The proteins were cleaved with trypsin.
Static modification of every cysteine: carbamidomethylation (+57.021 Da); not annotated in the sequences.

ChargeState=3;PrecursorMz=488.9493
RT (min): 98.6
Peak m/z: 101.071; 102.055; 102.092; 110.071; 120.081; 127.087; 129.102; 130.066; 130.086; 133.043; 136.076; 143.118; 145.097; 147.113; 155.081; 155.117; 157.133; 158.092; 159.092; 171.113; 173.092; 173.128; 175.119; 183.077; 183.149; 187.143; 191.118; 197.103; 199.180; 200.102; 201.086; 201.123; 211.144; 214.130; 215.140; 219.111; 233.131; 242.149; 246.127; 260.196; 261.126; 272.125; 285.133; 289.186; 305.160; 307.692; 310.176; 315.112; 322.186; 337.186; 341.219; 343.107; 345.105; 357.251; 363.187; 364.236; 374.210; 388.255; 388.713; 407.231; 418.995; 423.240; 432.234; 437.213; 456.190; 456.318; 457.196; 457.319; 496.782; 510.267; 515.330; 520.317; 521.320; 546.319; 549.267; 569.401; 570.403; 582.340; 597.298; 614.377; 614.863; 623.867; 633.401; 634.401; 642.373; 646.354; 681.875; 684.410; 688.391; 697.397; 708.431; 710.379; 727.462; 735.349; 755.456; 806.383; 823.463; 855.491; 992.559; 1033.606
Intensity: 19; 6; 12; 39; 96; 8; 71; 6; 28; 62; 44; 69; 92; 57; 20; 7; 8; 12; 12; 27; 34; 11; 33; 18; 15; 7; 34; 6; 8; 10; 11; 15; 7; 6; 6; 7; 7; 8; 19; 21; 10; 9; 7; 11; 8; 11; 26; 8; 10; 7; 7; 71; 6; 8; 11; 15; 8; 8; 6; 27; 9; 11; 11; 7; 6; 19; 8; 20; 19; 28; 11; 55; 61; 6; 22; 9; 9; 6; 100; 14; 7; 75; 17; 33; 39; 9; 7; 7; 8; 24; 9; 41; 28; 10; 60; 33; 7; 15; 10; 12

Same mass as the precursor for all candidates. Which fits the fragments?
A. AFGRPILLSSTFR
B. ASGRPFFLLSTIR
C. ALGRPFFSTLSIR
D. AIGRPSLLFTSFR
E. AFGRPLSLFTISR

It is A, AFGRPILLSSTFR.

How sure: 0.99
Matched peaks: 120.081: imm(F); 158.092: y1-NH3; 175.119: y1; 191.118: a2; 219.111: b2; 305.160: y2-NH3; 322.186: y2; 423.240: y3; 432.234: b4; 510.267: y4; 597.298: y5; 614.377: a6; 614.863: y11-H2O++; 623.867: y11++; 642.373: b6; 688.391: y12-H2O++; 697.397: y12++; 710.379: y6; 727.462: a7; 755.456: b7; 823.463: y7; 1033.606: y9